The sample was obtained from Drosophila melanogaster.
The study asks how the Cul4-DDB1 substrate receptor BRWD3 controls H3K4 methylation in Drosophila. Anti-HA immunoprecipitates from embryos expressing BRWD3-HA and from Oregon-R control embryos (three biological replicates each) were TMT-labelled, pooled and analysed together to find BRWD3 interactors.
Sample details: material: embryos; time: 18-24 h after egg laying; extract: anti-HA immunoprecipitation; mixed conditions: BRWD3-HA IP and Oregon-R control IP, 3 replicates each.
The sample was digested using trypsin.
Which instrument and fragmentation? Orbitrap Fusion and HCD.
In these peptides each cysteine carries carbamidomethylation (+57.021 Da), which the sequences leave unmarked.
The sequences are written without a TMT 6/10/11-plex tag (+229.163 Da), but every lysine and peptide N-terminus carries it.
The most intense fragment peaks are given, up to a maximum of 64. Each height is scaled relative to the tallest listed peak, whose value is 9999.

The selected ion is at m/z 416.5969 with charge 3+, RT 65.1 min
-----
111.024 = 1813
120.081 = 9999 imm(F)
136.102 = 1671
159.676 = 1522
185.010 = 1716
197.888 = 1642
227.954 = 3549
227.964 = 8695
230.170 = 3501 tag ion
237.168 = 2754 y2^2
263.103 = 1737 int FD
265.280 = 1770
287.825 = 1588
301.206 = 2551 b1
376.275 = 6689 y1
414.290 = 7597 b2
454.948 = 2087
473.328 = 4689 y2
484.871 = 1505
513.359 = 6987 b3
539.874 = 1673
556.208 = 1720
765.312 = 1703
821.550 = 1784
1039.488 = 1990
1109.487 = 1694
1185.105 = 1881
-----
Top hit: ALVFDPK, probable
PTMs: only the fixed ones; Elemental formula: C54[13C]8H100N10[15N]2O14; Precursor mass error: -0.2 ppm; Matched intensity: 54%; Protein: Elongation factor 1-gamma (eEF1gamma, Q9NJH0)